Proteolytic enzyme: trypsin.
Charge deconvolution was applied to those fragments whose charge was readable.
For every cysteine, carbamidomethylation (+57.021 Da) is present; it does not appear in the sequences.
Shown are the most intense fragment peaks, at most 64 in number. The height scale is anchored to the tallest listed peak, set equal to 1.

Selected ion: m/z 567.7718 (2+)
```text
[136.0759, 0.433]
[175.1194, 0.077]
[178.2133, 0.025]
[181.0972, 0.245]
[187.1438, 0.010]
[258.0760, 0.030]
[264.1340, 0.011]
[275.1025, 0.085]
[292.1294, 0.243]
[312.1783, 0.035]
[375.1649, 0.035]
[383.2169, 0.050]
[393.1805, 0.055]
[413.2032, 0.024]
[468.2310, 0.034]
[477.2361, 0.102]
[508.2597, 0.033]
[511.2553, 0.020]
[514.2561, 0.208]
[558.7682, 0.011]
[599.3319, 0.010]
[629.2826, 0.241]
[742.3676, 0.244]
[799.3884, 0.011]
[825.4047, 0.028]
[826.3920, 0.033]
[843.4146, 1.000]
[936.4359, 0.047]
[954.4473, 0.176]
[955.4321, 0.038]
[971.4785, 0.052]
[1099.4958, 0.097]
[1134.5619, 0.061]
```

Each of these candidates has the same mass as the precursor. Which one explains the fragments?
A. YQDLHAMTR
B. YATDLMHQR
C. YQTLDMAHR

Option: C; peptide: YQTLDMAHR.

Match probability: 0.99
Fragment matches:
175.1194	y_1
312.1783	y_2
383.2169	y_3
514.2561	y_4
629.2826	y_5
742.3676	y_6
843.4146	y_7
971.4785	y_8
292.1294	b_2
393.1805	b_3
825.4047	y_7-H2O
826.3920	y_7-NH3
413.2032	y_7-H2O²⁺
954.4473	y_8-NH3
477.2361	y_8-H2O²⁺
275.1025	b_2-NH3
375.1649	b_3-H2O
264.1340	a_2
558.7682	precursor-H2O²⁺
136.0759	Y immonium